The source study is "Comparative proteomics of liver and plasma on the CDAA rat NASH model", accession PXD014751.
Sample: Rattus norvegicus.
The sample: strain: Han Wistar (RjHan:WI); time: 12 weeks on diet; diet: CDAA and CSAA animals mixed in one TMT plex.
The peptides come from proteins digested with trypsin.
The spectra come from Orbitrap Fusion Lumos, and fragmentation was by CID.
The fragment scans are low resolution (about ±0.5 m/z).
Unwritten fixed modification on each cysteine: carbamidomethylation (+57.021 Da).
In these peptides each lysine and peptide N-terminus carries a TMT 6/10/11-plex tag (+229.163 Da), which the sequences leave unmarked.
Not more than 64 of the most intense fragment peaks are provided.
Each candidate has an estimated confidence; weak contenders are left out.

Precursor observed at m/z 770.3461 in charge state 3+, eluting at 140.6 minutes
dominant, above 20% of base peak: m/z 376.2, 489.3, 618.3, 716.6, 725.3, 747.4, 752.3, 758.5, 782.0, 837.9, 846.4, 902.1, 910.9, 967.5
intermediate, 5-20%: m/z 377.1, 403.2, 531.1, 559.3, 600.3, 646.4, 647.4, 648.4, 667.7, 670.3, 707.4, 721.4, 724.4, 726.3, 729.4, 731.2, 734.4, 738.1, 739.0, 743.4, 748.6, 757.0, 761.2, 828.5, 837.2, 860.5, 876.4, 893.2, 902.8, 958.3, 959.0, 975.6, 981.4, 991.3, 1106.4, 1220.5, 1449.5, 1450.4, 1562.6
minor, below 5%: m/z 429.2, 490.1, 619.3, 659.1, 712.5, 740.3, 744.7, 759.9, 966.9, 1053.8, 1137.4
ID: DDADDDDDNNDLEELK, very high
Modified residues: only the fixed ones; Monoisotopic mass: 2308.0232 Da; Intensity explained: 73%; Protein match: DNA topoisomerase 2 (Top2b, A0A8I5Y7L4); Protein's organism: Rattus norvegicus; Neutral mass: 2308.016 Da; Specificity: one end was not made by the enzyme; Residues the ladder does not order: D1-A3
Fragment matches:
910.9: b14++
967.5: b15++
376.2: y1+
846.4: b13++
489.3: y2+
618.3: y3+
747.4: y4+
902.1: b14-H2O++
725.3: b11++
782.0: b12++
761.2: b5+
1449.5: b11+
646.4: b4+
667.7: b10++
748.6: y4+ 13C
743.4: b5-H2O+
837.2: b13-H2O++
1562.6: b12+
1106.4: b8+
876.4: b6+
1220.5: b9+
991.3: b7+
975.6: y6+
860.5: y5+
729.4: y4-H2O+
647.4: b4+ 13C
531.1: b3+
600.3: y3-H2O+
1450.4: b11+ 13C
377.1: y1+ 13C
490.1: y2+ 13C
619.3: y3+ 13C